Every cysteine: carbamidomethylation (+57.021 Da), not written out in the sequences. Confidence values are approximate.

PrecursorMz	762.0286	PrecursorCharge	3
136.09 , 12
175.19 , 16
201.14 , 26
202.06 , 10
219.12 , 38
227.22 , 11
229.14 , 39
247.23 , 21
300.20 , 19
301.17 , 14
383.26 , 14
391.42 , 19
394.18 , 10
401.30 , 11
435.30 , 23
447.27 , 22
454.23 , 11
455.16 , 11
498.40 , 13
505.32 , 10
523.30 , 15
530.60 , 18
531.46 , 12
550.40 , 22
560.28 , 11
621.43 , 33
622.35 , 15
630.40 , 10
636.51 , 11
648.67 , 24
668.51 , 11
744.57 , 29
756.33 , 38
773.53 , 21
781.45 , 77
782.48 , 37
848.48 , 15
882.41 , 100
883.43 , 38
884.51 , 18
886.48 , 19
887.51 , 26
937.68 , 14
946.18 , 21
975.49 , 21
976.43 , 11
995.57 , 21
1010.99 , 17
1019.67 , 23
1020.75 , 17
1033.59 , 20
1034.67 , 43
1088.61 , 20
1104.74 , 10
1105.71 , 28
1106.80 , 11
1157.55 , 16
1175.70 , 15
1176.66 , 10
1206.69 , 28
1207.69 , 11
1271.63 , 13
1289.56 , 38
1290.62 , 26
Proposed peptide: [+42.0106]-GFFEVTHDISNLTCADFLR, probability 0.70
Matched peaks: {"175.19": "y1", "219.12": "a2", "229.14": "b2-H2O", "247.23": "b2", "391.42": "y6(2+)", "394.18": "b3", "435.30": "y3", "498.40": "y8(2+)", "505.32": "b4-H2O", "523.30": "b4", "550.40": "y4", "621.43": "y5", "636.51": "b11-H2O(2+)", "756.33": "precursor-H2O(3+)", "781.45": "y6", "782.48": "y6 iso1", "882.41": "y7", "883.43": "y7 iso1", "946.18": "y16(2+)", "975.49": "b8", "976.43": "b8 iso1", "995.57": "y8", "1019.67": "y17(2+)", "1088.61": "b9", "1157.55": "b10-H2O", "1175.70": "b10", "1176.66": "b10 iso1", "1271.63": "b11-H2O", "1289.56": "b11", "1290.62": "b11 iso1"}

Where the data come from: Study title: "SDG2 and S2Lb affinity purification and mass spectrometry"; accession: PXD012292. Sample species: Arabidopsis thaliana. Recorded for this sample: material: seedlings; time: 10 days old. Enzyme used for proteolysis: trypsin. Recorded on Orbitrap Fusion. The fragment scans are low resolution (about ±0.5 m/z).